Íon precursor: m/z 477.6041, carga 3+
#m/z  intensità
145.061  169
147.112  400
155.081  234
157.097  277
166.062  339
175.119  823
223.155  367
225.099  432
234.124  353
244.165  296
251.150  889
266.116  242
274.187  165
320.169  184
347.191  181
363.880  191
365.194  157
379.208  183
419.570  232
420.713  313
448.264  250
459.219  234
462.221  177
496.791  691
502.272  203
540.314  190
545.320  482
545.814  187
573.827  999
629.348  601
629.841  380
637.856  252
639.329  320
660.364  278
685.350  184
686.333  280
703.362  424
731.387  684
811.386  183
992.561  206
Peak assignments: y1 +R = 175.119, y9²⁺ = 448.264, y10²⁺ +P = 496.791, y11²⁺ +P = 545.320, y12²⁺ +G = 573.827, y13²⁺ +Q = 637.856, b2 +GV = 157.097, y13-NH3²⁺ = 629.348
Rank 1: GVQGPPGPAGKPGRR, 90%
Mods: none
Theoretical neutral mass: 1429.7902 Da
Precursor error: +0.2 ppm
Intensity explained: 32%
From protein: Collagen alpha-1(V) chain (COL5A1, P20908)
Protein positions: 595-609
Protein's organism: Homo sapiens
Observed mass: 1429.790 Da

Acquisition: Sample from Homo sapiens. Recorded for this sample: material: primary meningeal cells; extract: tryptic digest, total proteome. Digested with trypsin. Note that the instrument was Q Exactive HF.